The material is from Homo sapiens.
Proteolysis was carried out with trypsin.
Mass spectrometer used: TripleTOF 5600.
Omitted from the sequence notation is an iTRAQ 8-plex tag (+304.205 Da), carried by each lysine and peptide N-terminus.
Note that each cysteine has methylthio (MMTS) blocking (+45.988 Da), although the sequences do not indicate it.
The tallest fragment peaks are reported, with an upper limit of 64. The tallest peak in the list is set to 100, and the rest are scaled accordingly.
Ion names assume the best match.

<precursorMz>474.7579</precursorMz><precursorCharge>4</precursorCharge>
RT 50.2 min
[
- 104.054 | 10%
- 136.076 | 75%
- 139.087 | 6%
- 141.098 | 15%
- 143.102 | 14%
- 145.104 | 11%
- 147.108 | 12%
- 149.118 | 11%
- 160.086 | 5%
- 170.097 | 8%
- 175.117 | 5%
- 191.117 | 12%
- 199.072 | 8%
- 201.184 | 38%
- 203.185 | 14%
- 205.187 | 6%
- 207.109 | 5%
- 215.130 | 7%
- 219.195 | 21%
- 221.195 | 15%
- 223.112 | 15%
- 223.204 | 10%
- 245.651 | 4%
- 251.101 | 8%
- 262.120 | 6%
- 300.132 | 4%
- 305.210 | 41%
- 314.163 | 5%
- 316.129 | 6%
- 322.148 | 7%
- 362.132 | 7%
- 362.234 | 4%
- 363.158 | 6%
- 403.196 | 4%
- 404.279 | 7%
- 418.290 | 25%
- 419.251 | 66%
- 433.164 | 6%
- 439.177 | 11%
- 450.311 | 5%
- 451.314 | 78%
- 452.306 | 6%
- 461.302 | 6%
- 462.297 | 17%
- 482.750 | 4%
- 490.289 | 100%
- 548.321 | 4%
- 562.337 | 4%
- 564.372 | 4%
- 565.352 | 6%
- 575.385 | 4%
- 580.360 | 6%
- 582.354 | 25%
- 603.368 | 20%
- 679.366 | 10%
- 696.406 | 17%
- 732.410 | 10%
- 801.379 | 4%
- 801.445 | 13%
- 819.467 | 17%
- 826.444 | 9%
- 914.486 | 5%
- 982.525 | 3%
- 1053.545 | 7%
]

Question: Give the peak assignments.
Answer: {"451.314": "y1", "582.354": "y2", "696.406": "y3", "914.486": "y5", "419.251": "b1", "490.289": "b2", "603.368": "b3", "732.410": "b4", "982.525": "b6", "1053.545": "b7", "679.366": "y3-NH3", "826.444": "y4-NH3", "801.445": "b5-H2O", "462.297": "a2", "575.385": "a3", "251.101": "internal SY", "104.054": "immonium M", "136.076": "immonium Y", "305.210": "cleaved tag"}

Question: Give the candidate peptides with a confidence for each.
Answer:
* NALESYAFNMK, 0.99

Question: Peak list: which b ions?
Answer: b1, b2, b3, b4, b6 and b7.

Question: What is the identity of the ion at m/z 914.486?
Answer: m/z: 914.486 | Ion: y5 | Description: the last 5 residues (AFNMK), charge 1+

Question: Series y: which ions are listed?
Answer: y1, y2, y3 and y5.